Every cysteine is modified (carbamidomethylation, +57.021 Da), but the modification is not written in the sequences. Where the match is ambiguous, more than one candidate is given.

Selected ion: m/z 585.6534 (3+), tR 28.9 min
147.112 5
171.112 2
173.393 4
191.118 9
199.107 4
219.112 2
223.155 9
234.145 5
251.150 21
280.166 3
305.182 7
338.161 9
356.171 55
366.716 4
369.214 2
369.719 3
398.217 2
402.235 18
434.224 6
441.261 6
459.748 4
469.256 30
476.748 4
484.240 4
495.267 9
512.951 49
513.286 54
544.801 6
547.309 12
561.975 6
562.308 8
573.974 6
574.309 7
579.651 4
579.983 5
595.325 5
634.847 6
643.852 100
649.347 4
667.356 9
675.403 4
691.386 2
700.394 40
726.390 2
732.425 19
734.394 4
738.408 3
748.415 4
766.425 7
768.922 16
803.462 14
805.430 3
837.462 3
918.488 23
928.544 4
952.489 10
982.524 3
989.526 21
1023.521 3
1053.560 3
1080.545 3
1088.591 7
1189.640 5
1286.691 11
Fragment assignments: 147.112 (y1), 234.145 (y2), 305.182 (y3), 434.224 (y4), 547.309 (y5), 675.403 (y6), 732.425 (y7), 366.716 (y7++), 803.462 (y8), 402.235 (y8++), 918.488 (y9), 459.748 (y9++), 989.526 (y10), 495.267 (y10++), 1088.591 (y11), 544.801 (y11++), 1189.640 (y12), 595.325 (y12++), 1286.691 (y13), 643.852 (y13++), 700.394 (y14++), 768.922 (y15++), 512.951 (y15+++), 561.975 (y16+++), 219.112 (b2), 356.171 (b3), 469.256 (b4), 667.356 (b6), 766.425 (b7), 837.462 (b8), 952.489 (b9), 476.748 (b9++), 1023.521 (b10), 1080.545 (b11), 634.847 (y13-H2O++), 691.386 (y14-H2O++), 338.161 (b3-H2O), 649.347 (b6-H2O), 748.415 (b7-H2O), 191.118 (a2), 441.261 (a4), 579.651 (p-H2O+++), 171.112 (VA internal), 199.107 (PT internal), 223.155 (HL-CO internal), 251.150 (HL internal), 369.214 (PTVA internal), 398.217 (FHL internal), 484.240 (PTVAD internal), 513.286 (y15+++ isotope), 562.308 (y16+++ isotope), 579.983 (p-H2O+++ isotope)
Proposed sequence: AFHLPTVADAGKIEASK
Confidence: near certain, 99%
Error: +1.2 ppm; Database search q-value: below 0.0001; Protein match: Uncharacterized protein (FEAC_09450, A0A0D8FVC6); Protein's organism: Ferrimicrobium acidiphilum; Stretches of unproven order: none

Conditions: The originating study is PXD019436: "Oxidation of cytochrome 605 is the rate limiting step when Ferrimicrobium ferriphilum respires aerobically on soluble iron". The biological source of the sample is Ferrimicrobium acidiphilum DSM 19497. The sample: run type: fraction series; strain: DSM 19497; material: cells; fraction: basic reverse phase fraction 11. The peptides result from digestion with trypsin. Mass spectrometer Orbitrap Fusion, fragmentation HCD.